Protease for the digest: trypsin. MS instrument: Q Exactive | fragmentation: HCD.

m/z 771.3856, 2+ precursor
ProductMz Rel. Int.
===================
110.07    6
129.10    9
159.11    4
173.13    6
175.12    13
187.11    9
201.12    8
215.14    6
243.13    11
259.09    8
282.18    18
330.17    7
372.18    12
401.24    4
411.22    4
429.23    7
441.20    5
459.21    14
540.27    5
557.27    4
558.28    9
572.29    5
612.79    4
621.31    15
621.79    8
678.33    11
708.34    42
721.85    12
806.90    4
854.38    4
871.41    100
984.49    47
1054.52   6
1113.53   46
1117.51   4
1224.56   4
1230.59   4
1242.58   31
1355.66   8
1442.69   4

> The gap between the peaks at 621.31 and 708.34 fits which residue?
With a residue mass of 87.03, serine (S) matches the gap of 87.03.

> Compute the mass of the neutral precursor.
Result 1540.757 Da; calc: (m/z − 1.00728) × 2.

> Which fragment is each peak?
175.12: y1, 621.31: y5, 708.34: y6, 871.41: y7, 984.49: y8, 1113.53: y9, 557.27: y9++, 1242.58: y10, 621.79: y10++, 1355.66: y11, 678.33: y11++, 1442.69: y12, 721.85: y12++, 187.11: b2, 429.23: b4, 558.28: b5, 854.38: y7-NH3, 1224.56: y10-H2O, 612.79: y10-H2O++, 282.18: b3-H2O, 411.22: b4-H2O, 540.27: b5-H2O, 159.11: a2, 401.24: a4, 173.13: internal-SL-CO, 201.12: internal-SL, 215.14: internal-LE-CO, 243.13: internal-LE, 259.09: internal-EE, 330.17: internal-SLE, 372.18: internal-LEE, 459.21: internal-SLEE

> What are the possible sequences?
VSLEEIYSGC[+57.0215]TKR, probability 99%

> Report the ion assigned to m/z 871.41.
At m/z 871.41 the ion is y7, which denotes the last 7 residues (YSGCTKR), charge 1+.

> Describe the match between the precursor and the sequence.
Since the calculated m/z is 771.3850, the error works out to +0.7 ppm.

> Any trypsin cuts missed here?
Missed after K12; count 1.